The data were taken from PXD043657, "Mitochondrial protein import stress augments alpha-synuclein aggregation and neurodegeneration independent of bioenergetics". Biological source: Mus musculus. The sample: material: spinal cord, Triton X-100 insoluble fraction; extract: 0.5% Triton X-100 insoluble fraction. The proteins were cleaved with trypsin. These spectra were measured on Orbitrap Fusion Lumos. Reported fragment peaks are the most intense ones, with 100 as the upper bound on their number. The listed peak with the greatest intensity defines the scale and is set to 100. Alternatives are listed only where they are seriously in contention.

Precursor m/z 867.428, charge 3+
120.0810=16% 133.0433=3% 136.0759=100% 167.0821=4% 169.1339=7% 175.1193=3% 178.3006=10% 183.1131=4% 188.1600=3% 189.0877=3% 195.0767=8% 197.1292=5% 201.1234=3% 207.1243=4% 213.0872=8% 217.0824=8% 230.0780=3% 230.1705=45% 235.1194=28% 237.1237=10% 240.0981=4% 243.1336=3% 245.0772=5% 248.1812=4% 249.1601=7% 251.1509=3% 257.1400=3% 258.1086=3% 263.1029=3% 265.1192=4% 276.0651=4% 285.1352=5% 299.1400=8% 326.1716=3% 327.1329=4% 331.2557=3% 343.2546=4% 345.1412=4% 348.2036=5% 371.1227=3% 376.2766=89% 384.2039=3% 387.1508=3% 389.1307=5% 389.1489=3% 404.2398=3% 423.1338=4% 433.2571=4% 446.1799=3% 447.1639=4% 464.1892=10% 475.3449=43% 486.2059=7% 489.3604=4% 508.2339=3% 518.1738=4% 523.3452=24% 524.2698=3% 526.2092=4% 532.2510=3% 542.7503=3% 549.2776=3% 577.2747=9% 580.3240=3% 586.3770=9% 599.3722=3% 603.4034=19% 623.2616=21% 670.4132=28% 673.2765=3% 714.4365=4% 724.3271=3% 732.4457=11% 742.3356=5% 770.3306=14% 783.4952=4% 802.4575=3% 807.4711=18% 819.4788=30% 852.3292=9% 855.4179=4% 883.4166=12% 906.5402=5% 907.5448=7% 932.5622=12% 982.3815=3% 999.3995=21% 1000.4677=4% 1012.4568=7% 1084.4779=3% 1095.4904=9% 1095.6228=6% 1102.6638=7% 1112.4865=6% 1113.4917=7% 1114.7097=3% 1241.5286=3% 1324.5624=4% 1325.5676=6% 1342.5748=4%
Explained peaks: y1 = 376.2766, y2 = 475.3449, y3 = 603.4034, y4 = 732.4457, y5 = 819.4788, y6 = 932.5622, y7 = 1095.6228, b2 = 230.0780, b3 = 327.1329, b4 = 464.1892, b5 = 577.2747, b7 = 852.3292, b8 = 999.3995, b9 = 1112.4865, b10 = 1241.5286, b11 = 1342.5748, y3-NH3 = 586.3770, y4-H2O = 714.4365, y5-NH3 = 802.4575, b4-H2O = 446.1799, b4-NH3 = 447.1639, b8-NH3 = 982.3815, b11-H2O = 1324.5624, a5 = 549.2776, internal LS-H2O = 183.1131, internal SE-CO = 189.0877, internal LS = 201.1234, internal PH-CO = 207.1243, internal DP = 213.0872, internal SE = 217.0824, internal PH = 235.1194, internal TY-CO = 237.1237, internal EQ-H2O = 240.0981, internal IE = 243.1336, internal HL = 251.1509, internal EQ = 258.1086, internal DF = 263.1029, internal TY = 265.1192, internal C[Carbamidomethyl]D = 276.0651, internal SEQ = 345.1412, internal PHL = 348.2036, internal LC[Carbamidomethyl]D = 389.1489, internal C[Carbamidomethyl]DF = 423.1338, internal PHLC[Carbamidomethyl] = 508.2339, internal HLC[Carbamidomethyl]D = 526.2092, internal PHLC[Carbamidomethyl]D = 623.2616, internal PHLC[Carbamidomethyl]DF = 770.3306, F immonium = 120.0810, C(cam) immonium = 133.0433, Y immonium = 136.0759, tag ion = 230.1705, b9 isotope = 1113.4917, b11-H2O isotope = 1325.5676
Possible sequences:
* NDPHLC[Carbamidomethyl]DFIETYYLSEQVK[TMT6plex], 99%
Matched intensity: 70%
Backbone bonds with an ion: 16 of 18
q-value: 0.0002
Precursor neutral mass: 2599.262 Da